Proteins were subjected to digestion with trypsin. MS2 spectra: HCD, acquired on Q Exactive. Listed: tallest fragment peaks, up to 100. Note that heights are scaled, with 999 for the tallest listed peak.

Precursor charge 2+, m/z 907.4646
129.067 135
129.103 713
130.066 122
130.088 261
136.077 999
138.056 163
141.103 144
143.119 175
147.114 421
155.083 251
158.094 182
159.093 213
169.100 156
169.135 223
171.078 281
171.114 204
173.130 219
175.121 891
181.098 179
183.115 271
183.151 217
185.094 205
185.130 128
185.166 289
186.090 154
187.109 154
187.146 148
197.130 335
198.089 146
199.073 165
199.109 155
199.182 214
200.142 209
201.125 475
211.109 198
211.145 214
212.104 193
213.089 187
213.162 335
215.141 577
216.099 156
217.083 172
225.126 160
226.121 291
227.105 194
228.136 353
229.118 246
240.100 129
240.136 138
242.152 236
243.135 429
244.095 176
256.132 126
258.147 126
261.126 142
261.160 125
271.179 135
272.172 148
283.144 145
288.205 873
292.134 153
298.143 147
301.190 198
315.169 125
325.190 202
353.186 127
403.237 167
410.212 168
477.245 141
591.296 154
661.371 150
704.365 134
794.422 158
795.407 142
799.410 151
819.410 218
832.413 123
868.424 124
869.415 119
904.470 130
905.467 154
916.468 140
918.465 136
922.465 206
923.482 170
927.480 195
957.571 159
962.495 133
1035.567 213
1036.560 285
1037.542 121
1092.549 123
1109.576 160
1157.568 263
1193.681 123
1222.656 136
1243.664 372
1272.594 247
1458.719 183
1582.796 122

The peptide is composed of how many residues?
The peptide has 15 residues.

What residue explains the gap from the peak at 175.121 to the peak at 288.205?
The gap is 113.084, which matches leucine or isoleucine (L/I), residue mass 113.084.

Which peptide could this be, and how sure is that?
ELISVDTEQSNFYLR
ID confidence: 0.99

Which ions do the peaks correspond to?
175.121 y1, 288.205 y2, 799.410 y6, 927.480 y7, 1157.568 y9, 1272.594 y10, 243.135 b2, 158.094 y1-NH3, 271.179 y2-NH3, 225.126 b2-H2O, 215.141 a2, 136.077 imm(Y)

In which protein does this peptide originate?
Ceruloplasmin (Cp, P13635, Rattus norvegicus), residues 43 to 57.

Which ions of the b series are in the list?
b2.

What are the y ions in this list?
y1, y2, y6, y7, y9 and y10.